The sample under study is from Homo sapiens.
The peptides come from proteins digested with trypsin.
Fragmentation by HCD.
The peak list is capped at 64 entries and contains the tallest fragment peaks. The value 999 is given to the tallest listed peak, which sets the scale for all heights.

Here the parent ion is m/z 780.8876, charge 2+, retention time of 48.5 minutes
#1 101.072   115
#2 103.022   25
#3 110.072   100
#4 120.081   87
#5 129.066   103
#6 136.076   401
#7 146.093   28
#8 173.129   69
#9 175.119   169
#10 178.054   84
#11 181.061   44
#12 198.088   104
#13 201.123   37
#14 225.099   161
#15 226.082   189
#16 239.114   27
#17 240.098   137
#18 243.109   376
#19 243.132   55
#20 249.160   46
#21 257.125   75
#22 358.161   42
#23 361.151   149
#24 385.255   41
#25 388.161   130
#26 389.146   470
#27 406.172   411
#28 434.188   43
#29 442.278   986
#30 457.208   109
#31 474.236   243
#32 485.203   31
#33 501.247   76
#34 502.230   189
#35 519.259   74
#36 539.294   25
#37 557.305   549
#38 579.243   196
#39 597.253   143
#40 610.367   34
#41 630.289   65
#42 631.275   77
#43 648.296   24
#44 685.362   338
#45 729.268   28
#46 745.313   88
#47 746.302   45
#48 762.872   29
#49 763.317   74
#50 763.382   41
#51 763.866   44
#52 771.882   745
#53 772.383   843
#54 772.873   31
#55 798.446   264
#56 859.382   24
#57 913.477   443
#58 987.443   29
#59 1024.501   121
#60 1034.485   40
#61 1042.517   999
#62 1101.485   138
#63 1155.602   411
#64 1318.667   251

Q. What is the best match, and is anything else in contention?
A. QNYIEDLQN(+0.98)GPIR
Reliability: high, 99%

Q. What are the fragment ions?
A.
101.07,a1
136.08,imm Y
175.12,y1
225.10,b2-H2O
226.08,b2-NH3
243.11,b2
243.13,internal IE
358.16,internal IED
385.26,y3
388.16,b3-H2O
389.15,b3-NH3
406.17,b3
442.28,y4
501.25,b4-H2O
502.23,b4-NH3
519.26,b4
557.31,y5
630.29,b5-H2O
631.28,b5-NH3
648.30,b5
685.36,y6
745.31,b6-H2O
746.30,b6-NH3
771.88,precursor-H2O²⁺
772.38,precursor-H2O²⁺+i
798.45,y7
859.38,b7-NH3
913.48,y8
987.44,b8-NH3
1024.50,y9-H2O
1042.52,y9
1101.49,b9-H2O
1155.60,y10
1318.67,y11

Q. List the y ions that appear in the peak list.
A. y1, y3, y4, y5, y6, y7, y8, y9, y10 and y11.

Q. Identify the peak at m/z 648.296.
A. At m/z 648.296: b5, corresponding to the first 5 residues (QNYIE), charge 1+.